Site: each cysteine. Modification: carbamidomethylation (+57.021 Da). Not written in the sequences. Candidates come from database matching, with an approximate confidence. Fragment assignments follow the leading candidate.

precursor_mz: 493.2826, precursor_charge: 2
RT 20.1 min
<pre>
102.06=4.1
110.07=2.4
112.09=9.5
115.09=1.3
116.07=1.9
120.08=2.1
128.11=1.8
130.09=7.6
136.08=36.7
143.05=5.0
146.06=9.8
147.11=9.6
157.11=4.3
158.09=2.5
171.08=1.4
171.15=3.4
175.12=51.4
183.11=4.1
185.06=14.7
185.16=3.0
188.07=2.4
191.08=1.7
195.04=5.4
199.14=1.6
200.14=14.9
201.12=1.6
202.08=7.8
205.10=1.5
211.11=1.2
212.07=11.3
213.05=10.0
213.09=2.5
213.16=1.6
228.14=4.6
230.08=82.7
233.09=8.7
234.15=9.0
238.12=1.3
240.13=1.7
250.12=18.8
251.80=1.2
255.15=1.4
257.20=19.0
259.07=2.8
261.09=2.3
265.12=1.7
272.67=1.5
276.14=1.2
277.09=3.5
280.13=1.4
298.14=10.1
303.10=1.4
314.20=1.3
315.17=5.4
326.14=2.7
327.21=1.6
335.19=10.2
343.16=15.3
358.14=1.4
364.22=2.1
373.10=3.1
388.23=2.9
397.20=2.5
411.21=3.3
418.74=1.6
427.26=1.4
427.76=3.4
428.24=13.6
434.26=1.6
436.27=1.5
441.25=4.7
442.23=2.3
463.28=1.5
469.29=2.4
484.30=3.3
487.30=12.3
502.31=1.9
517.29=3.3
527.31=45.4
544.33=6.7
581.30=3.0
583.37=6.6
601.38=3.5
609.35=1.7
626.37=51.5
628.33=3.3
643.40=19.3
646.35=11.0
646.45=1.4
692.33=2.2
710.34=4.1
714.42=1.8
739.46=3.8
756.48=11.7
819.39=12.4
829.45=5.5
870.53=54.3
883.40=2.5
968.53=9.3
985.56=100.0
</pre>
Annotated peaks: 175.12 y1, 544.33 y4, 272.67 y4^2, 643.40 y5, 756.48 y6, 870.53 y7, 230.08 b2, 343.16 b3, 442.23 b4, 157.11 y1-H2O, 158.09 y1-NH3, 314.20 y2-NH3, 428.24 y3-NH3, 527.31 y4-NH3, 626.37 y5-NH3, 739.46 y6-NH3, 427.26 y7-NH3^2, 212.07 b2-H2O, 213.05 b2-NH3, 326.14 b3-NH3, 202.08 a2, 315.17 a3, 985.56 p, 171.15 internal VV-CO, 185.16 internal IV-CO, 199.14 internal VV, 200.14 internal NI-CO, 213.16 internal IV, 228.14 internal NI, 327.21 internal NIV, 469.29 internal VVNR, 112.09 imm. R-NH3
Candidates, best first: {"DNIVVNRR": "high, 99%"}
PTMs: none; Explained intensity: 62%; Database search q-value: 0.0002; Observed mass: 984.551 Da; Stretches of unproven order: V5-R7

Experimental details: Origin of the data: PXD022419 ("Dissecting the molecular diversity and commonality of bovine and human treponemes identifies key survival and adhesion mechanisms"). Sample conditions: organism: Treponema sp. T19; material: cell pellet. Protease: trypsin. Acquisition was done on Q Exactive.